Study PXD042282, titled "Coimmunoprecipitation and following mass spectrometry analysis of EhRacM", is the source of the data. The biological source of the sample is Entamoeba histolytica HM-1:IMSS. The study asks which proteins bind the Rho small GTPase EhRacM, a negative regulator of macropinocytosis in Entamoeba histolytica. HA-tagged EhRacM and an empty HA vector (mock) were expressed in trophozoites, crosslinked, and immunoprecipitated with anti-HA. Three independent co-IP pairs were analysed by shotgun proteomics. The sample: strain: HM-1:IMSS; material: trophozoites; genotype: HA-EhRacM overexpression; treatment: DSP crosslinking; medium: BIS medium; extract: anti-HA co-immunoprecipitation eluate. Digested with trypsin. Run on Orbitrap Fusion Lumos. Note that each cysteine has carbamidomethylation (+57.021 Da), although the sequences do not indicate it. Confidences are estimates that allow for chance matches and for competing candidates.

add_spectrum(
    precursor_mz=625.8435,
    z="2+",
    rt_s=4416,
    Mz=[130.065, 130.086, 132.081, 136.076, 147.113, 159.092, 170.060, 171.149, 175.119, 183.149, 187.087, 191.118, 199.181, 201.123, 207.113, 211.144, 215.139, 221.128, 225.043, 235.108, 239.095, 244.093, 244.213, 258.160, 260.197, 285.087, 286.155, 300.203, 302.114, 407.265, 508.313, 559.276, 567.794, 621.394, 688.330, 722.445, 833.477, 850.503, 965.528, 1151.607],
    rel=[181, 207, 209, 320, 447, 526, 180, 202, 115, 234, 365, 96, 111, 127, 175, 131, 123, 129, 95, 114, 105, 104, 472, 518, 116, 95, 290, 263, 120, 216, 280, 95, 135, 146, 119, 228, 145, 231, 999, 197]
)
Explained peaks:
147.113 → y1
260.197 → y2
407.265 → y3
508.313 → y4
621.394 → y5
722.445 → y6
850.503 → y7
965.528 → y8
1151.607 → y9
286.155 → b2
130.086 → y1-NH3
833.477 → y7-NH3
567.794 → y9-NH3^2
258.160 → a2
215.139 → int(TL)
244.093 → int(DQ)
302.114 → int(WD)
159.092 → immonium W
Rank 1: VWDQTLTFLK (99%)
Chemical formula: C60H91N13O16
Precursor error: +1.4 ppm
Explained intensity: 56%
Backbone bonds with an ion: 9 of 9
Protein match: Sec7 domain protein (EHI_024590, C4M0K1)
Residues: 1177-1186
Measured neutral mass: 1249.672 Da
Order taken from the database: none